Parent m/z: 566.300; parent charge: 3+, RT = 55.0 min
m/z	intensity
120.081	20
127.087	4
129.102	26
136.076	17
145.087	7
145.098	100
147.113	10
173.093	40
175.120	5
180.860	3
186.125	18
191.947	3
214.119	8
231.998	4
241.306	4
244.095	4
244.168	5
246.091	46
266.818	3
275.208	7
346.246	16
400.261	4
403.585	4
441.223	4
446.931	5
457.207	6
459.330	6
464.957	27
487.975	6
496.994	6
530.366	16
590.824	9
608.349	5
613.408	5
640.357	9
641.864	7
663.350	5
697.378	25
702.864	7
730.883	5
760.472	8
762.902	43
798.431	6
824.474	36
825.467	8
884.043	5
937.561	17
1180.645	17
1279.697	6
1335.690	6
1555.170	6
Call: TAMNVNEIFM(+15.99)AIAKK (99%)
Calculated mass: 1695.8688 Da
Intensity explained: 75%
Species: Homo sapiens
Observed mass: 1695.878 Da
Order not fixed by the main ion series: N6-E7, F9-M10
What each peak is: y1 (147.113), y2 (275.208), y3 (346.246), y4 (459.330), y5 (530.366), y7 (824.474), y8 (937.561), y10 (1180.645), y10++ (590.824), y11 (1279.697), y11++ (640.357), y12++ (697.378), y13++ (762.902), y14++ (798.431), b2 (173.093), y1-H2O (129.102), y6-CH4SO (613.408), y7-CH4SO (760.472), a2 (145.098), NV-CO internal (186.125), NV internal (214.119), NE internal (244.095), MN internal (246.091), NVNE internal (457.207), Imm-F (120.081)

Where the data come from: The origin of the sample is Homo sapiens. Digestion: trypsin. Fragmentation was carried out by HCD.